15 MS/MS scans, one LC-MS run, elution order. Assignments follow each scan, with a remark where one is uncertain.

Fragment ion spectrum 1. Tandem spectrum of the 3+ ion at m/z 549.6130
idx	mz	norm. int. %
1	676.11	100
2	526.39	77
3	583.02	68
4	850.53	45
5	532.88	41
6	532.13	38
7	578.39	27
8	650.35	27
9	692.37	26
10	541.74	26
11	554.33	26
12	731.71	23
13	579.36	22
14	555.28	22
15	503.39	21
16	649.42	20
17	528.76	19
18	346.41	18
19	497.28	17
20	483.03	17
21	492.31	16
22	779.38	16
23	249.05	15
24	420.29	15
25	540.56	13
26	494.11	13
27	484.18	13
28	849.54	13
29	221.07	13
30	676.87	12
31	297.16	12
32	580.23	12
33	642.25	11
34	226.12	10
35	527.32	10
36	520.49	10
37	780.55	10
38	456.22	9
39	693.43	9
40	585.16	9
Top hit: APQWTGGGTVHGPQPR selected as M+1
Match confidence: 85%
Annotated peaks: y4 = 497.28, y5 = 554.33, y6^2+ = 346.41, y10^2+ = 503.39, y11^2+ = 532.13, b3 = 297.16

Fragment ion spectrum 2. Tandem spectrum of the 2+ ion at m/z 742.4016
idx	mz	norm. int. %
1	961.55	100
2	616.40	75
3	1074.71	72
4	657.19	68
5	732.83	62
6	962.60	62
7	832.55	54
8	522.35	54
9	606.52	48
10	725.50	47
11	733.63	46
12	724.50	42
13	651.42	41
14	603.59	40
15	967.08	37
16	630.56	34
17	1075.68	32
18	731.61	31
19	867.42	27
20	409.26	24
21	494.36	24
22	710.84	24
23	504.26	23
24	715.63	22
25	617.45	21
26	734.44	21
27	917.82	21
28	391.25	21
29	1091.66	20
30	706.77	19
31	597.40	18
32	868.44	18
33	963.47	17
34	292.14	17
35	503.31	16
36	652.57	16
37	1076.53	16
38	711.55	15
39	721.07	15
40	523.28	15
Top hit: GITHLETDIQVTR selected as M+1
Match confidence: 99%
Annotated peaks: y4 = 503.31, y5 = 616.40, y6 = 731.61, y7 = 832.55, y8 = 961.55, y9 = 1074.71, y10^2+ = 606.52, y11^2+ = 657.19, b4 = 409.26, b5 = 522.35, b6 = 651.42, b8 = 867.42, y10-18^2+ = 597.40, b4-18 = 391.25, b5-18 = 504.26, b10-17 = 1091.66, a5 = 494.36, p-18^2+ = 732.83, b5 isotope = 523.28, y5 isotope = 617.45, b6 isotope = 652.57, b8 isotope = 868.44, y8 isotope = 962.60, y9 isotope = 1075.68

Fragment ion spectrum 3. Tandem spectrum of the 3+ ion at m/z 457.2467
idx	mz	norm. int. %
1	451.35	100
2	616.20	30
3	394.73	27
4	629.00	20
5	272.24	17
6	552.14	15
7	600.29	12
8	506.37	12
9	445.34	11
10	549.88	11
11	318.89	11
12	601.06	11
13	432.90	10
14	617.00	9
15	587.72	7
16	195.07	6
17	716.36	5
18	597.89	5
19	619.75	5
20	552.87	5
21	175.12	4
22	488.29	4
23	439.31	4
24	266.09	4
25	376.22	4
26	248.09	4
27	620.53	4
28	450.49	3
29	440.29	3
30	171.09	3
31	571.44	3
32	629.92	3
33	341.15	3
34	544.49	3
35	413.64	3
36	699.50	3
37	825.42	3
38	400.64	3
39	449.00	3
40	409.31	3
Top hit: LGTSFIN(deam)GGIHPR
Match confidence: 85%
Annotated peaks: y1 = 175.12, y3 = 409.31, y6^2+ = 318.89, y7^2+ = 376.22, y8^2+ = 432.90, y11^2+ = 600.29, y12^2+ = 629.00, b2 = 171.09, b4-18 = 341.15, b5-18 = 488.29, y2 or b3 = 272.24, b5 or y9^2+ = 506.37, y10^2+ or b11^2+ = 549.88, p-18^3+ = 451.35

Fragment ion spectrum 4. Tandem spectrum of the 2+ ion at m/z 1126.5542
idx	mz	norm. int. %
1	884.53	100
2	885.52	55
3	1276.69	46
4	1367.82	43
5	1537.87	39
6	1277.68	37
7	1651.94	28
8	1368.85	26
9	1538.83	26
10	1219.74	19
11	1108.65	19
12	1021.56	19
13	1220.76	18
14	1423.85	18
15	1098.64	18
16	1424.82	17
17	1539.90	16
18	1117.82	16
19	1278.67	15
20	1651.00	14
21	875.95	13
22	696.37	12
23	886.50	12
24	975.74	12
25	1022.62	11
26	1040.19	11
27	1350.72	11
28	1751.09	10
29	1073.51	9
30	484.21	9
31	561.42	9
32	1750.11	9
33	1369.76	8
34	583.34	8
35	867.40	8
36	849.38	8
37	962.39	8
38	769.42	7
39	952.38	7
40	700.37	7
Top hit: GDETVVINFGPTHPSTHGVMR selected as M+1
Match confidence: 98%
Annotated peaks: y6 = 700.37, y8 = 884.53, y9 = 1021.56, y11 = 1219.74, y12 = 1276.69, y13 = 1423.85, y14 = 1537.87, y15 = 1651.00, y16 = 1750.11, y19^2+ = 1040.19, b13 = 1367.82, b5-18 = 484.21, b6-18 = 583.34, b7-18 = 696.37, b13-17 = 1350.72, b9 or y18^2+ = 975.74, y8 isotope = 885.52, y9 isotope = 1022.62, y11 isotope = 1220.76, y12 isotope = 1277.68, b13 isotope = 1368.85, y13 isotope = 1424.82, y14 isotope = 1538.83, y16 isotope = 1751.09

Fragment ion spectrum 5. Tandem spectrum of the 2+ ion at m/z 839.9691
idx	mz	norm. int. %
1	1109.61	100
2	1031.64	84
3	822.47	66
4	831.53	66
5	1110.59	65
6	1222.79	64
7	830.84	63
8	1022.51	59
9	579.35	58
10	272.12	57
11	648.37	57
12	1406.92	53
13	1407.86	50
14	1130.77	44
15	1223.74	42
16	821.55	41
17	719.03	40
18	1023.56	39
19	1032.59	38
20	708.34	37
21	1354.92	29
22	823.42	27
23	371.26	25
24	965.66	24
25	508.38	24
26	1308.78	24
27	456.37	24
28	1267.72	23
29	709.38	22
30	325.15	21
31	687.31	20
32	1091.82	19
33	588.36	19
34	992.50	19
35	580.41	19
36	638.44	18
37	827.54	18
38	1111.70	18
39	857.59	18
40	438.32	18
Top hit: LQTILSGGSIEAHVPR selected as M+1
Match confidence: 99%
Annotated peaks: y2 = 272.12, y3 = 371.26, y4 = 508.38, y5 = 579.35, y6 = 708.34, y7 = 821.55, y9 = 965.66, y10 = 1022.51, y11 = 1109.61, y12 = 1222.79, y14^2+ = 719.03, b4 = 456.37, b9 = 857.59, b14 = 1406.92, b3-18 = 325.15, b4-18 = 438.32, b6-18 = 638.44, p-18^2+ = 830.84, y5 isotope = 580.41, y10 isotope = 1023.56, y11 isotope = 1110.59, y12 isotope = 1223.74, b14 isotope = 1407.86

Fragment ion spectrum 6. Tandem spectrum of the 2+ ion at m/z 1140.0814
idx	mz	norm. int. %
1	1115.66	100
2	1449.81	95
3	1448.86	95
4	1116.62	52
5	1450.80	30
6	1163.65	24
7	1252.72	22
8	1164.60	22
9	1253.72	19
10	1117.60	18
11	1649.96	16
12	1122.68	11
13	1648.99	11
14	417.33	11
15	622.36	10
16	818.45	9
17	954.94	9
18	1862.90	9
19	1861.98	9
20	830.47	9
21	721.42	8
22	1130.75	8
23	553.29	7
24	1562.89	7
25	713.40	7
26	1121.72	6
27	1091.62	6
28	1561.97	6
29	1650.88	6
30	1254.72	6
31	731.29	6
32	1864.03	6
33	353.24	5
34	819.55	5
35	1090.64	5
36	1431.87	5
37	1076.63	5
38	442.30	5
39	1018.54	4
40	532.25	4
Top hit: VAAEC(cam)VSLPVHPSLSQADLER selected as M+1
Match confidence: 98%
Annotated peaks: y3 = 417.33, y4 = 532.25, y7 = 818.45, y9 = 1018.54, y10 = 1115.66, y11 = 1252.72, y13 = 1448.86, y14 = 1561.97, y15 = 1648.99, y17^2+ = 954.94, b8 = 830.47, b11 = 1163.65, b18 = 1861.98, y6-18 = 713.40, y13-17 = 1431.87, b4-18 = 353.24, p-18^2+ = 1130.75, y7 isotope = 819.55, y10 isotope = 1116.62, b11 isotope = 1164.60, y11 isotope = 1253.72, y13 isotope = 1449.81, y14 isotope = 1562.89, b18 isotope = 1862.90

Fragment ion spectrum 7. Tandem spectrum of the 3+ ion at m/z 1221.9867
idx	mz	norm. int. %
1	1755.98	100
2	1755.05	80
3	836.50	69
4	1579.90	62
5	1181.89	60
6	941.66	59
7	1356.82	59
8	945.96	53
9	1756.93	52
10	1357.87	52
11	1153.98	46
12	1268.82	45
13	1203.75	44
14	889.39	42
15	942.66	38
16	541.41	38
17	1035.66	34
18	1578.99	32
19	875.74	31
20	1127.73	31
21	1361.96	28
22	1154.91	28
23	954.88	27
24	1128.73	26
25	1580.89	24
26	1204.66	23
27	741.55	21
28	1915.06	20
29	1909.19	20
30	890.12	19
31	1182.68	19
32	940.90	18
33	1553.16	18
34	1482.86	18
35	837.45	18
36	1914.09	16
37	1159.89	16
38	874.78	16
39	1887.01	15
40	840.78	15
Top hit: ALEIVGHN(deam)RPAPITTHSIPVSDGGDADSITVPLVGR selected as M+1
Match confidence: 70%
Next best: ALEIVGHNRPAPITTHSIPVSDGGDADSITVPLVGR selected as M+2 (prob. 15%)
Annotated peaks for the first candidate: y5 = 541.41, y7 = 741.55, y9 = 941.66, y11 = 1127.73, y14 = 1356.82, y18 = 1755.05, b11 = 1159.89, b18 = 1909.19, b18^2+ = 954.88, b22^2+ = 1153.98, b25^2+ = 1268.82, b27^2+ = 1361.96, b31-18^2+ = 1553.16, y9 isotope = 942.66, y11 isotope = 1128.73, y14 isotope = 1357.87, y18 isotope = 1755.98

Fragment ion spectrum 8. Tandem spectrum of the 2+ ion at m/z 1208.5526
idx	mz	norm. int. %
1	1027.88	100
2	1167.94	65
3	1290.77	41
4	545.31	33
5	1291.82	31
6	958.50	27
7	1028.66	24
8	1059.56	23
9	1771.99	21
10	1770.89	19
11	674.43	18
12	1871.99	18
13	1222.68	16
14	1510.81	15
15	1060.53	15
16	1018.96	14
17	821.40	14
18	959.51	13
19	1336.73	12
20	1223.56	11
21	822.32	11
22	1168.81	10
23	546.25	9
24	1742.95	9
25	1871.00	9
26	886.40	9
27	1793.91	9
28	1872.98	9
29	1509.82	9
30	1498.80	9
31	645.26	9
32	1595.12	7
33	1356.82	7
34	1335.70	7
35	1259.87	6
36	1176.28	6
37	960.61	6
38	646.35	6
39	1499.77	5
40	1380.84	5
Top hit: FVDPADGNTYLYTHFEPADSR selected as M+1
Match confidence: 95%
Annotated peaks: y5 = 545.31, y6 = 674.43, y7 = 821.40, y8 = 958.50, y9 = 1059.56, y10 = 1222.68, y11 = 1335.70, y12 = 1498.80, y15 = 1770.89, y15^2+ = 886.40, y18^2+ = 1027.88, b6 = 645.26, b12 = 1356.82, b16 = 1871.00, y5 isotope = 546.25, y8 isotope = 959.51, y9 isotope = 1060.53, y10 isotope = 1223.56, y12 isotope = 1499.77, y15 isotope = 1771.99

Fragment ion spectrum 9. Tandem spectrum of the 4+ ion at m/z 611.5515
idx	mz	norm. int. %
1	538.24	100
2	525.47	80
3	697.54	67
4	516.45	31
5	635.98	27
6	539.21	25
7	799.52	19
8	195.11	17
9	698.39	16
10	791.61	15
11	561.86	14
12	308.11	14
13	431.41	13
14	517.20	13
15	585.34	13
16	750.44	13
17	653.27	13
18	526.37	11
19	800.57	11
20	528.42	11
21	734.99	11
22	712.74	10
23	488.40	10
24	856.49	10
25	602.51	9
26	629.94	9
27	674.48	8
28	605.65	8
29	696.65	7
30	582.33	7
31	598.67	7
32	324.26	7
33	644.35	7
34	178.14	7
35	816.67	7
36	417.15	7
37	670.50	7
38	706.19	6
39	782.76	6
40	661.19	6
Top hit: GHIDDWHNFVGDIHTLVHMAK selected as M+1
Match confidence: 98%
Annotated peaks: y5 = 585.34, y6 = 698.39, y7 = 799.52, y9^2+ = 525.47, y12^2+ = 661.19, y14^2+ = 791.61, y16^3+ = 635.98, y18^3+ = 712.74, y19^3+ = 750.44, b2 = 195.11, b3 = 308.11, b5 = 538.24, b7^2+ = 431.41, b8^2+ = 488.40, b9^2+ = 561.86, b12^2+ = 697.54, b17^3+ = 653.27, b10-18^2+ or y11-18^2+ = 602.51, b5 isotope = 539.21, y7 isotope = 800.57

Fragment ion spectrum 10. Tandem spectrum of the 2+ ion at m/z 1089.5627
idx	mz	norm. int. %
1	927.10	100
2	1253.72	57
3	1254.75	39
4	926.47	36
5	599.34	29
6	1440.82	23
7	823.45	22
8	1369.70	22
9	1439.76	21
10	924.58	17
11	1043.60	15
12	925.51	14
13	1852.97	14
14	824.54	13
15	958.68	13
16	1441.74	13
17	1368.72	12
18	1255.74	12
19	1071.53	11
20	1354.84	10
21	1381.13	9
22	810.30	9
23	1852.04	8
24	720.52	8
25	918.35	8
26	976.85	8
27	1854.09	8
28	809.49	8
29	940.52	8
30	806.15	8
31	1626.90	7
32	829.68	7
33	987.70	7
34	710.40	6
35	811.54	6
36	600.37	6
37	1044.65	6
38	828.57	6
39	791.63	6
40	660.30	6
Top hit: IIVPESVADPLGYYENNVGK selected as M+1
Match confidence: 85%
Annotated peaks: y6 = 660.30, y7 = 823.45, y9 = 1043.60, y11 = 1253.72, y12 = 1368.72, y13 = 1439.76, y17 = 1852.04, y17^2+ = 926.47, b8 = 809.49, b9 = 924.58, b13 = 1354.84, b7-18 = 720.52, b8-18 = 791.63, a7 = 710.40, y7 isotope = 824.54, y9 isotope = 1044.65, y11 isotope = 1254.75, y13 isotope = 1440.82

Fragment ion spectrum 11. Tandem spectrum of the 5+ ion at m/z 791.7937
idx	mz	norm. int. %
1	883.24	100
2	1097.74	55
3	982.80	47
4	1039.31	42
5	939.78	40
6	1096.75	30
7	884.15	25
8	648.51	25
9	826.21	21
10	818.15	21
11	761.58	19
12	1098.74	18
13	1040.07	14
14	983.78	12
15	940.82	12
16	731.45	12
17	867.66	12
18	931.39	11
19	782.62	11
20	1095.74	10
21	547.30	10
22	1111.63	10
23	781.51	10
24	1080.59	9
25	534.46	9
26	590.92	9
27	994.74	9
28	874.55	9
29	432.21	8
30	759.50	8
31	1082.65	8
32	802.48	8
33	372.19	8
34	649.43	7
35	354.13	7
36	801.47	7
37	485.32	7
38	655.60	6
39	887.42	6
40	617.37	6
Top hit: RHLQAMSDQLDPELVDDLLNAPQLTEHDLVDQER selected as M+1
Match confidence: 60%
Next best: RHLQAMSDQLDPELVDDLLN(deam)APQLTEHDLVDQER (prob. 20%)
Annotated peaks for the first candidate: y3 = 432.21, y4 = 547.30, y6 = 759.50, y7 = 874.55, y14^2+ = 826.21, y15^2+ = 883.24, y23^3+ = 887.42, b9^2+ = 534.46, b10^2+ = 590.92, b11^2+ = 648.51, b13^2+ = 761.58, b14^2+ = 818.15, b17^2+ = 982.80, b17^3+ = 655.60, b18^2+ = 1039.31, b19^2+ = 1095.74, b15^2+ or b23^3+ = 867.66, y16^2+ or b8 = 939.78

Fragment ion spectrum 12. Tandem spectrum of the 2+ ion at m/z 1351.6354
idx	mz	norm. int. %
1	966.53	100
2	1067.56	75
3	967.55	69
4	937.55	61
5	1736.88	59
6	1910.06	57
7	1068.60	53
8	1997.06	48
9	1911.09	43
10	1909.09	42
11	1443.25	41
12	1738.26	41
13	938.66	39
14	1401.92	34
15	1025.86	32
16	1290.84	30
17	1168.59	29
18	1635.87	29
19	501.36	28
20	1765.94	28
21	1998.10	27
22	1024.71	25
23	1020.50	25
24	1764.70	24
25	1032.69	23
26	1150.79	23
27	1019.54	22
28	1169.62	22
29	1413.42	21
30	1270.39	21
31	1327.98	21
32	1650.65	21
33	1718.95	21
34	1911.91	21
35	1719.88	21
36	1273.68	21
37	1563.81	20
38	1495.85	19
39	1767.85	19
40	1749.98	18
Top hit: MGQEIFSPETSGQ(deam)EITPEMLSDFK
Match confidence: 70%
Annotated peaks: y8 = 966.53, y9 = 1067.56, y13 = 1495.85, y17 = 1910.06, y18 = 1997.06, b9 = 1019.54, b15 = 1635.87, b16 = 1736.88, b16-18 = 1718.95, y8 isotope = 967.55, y9 isotope = 1068.60, y17 isotope = 1911.09, y18 isotope = 1998.10

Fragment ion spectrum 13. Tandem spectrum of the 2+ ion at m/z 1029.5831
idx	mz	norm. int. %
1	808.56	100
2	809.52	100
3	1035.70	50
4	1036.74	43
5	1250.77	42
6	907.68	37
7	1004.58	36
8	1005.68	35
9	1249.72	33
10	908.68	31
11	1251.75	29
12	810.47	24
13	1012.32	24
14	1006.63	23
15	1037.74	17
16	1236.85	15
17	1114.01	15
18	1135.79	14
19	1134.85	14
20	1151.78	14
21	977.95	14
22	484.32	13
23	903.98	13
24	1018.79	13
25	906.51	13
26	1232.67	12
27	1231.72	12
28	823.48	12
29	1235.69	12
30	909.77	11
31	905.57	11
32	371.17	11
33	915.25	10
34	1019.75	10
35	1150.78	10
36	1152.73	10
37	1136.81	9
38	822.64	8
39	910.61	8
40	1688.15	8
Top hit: YVVTEMVTVQVPVQLPVR selected as M+1
Match confidence: 85%
Annotated peaks: y3 = 371.17, y4 = 484.32, y7 = 808.56, y8 = 907.68, y9 = 1035.70, y10 = 1134.85, y11 = 1235.69, b7 = 822.64, b10 = 1150.78, b11 = 1249.72, b8-18 = 905.57, b8-17 = 906.51, b9-18 = 1004.58, b11-18 = 1231.72, b11-17 = 1232.67

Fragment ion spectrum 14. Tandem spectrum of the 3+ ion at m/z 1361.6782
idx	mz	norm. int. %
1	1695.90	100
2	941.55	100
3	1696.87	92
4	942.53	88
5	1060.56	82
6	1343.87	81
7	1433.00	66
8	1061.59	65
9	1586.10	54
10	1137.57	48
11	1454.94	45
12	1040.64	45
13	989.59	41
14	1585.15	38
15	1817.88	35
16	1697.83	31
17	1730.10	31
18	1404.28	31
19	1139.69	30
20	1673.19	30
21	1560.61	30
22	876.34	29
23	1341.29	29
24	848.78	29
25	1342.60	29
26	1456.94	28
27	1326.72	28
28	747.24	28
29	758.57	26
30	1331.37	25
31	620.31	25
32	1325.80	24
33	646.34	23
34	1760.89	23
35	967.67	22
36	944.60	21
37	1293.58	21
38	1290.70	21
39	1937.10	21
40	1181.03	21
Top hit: SDRVSSDELAPLALTFDDVLLQPEESNVVPSHADTGTR selected as M+2
Match confidence: 80%
Next best: SDRVSSDELAPLALTFDDVLLQPEESN(deam)VVPSHADTGTR selected as M+1 (prob. 10%)
Annotated peaks for the first candidate: y6 = 620.31, y9 = 941.55, y10 = 1040.64, y11 = 1139.69, y16 = 1695.90, y16^2+ = 848.78, y18 = 1937.10, b8 = 876.34, b9 = 989.59, b10 = 1060.56, b14 = 1454.94, b17 = 1817.88, b10 isotope = 1061.59, y16 isotope = 1696.87

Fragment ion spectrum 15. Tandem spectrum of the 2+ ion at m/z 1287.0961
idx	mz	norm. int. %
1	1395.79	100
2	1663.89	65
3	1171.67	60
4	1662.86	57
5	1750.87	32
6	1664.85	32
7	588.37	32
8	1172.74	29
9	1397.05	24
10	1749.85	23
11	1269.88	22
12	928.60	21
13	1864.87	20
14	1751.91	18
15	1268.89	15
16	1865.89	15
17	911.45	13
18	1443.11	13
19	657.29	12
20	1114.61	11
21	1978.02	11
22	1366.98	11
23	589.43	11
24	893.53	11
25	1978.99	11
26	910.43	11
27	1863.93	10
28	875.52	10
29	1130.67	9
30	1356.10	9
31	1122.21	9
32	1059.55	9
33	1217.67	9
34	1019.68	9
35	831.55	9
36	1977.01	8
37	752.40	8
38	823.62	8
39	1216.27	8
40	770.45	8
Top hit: TISMYINSPGGSFSAMSAIYDTMK selected as M+1
Match confidence: 90%
Annotated peaks: y5 = 657.29, y6 = 770.45, y8 = 928.60, y9 = 1059.55, y10 = 1130.67, y11 = 1217.67, y16 = 1662.86, y17 = 1749.85, y17^2+ = 875.52, y18 = 1863.93, y19 = 1977.01, b7 = 823.62, b8 = 910.43, y6-18 = 752.40, y8-17 = 911.45, b8-17 = 893.53, y16 isotope = 1663.89, y19 isotope = 1978.02

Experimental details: The sample is from Cutibacterium granulosum DSM 20700. Proteolysis was carried out with trypsin. The peptide ions were fragmented by CID; the mass spectrometer was Orbitrap Fusion Lumos. Fragments were measured at unit resolution, so match them within 0.5 m/z.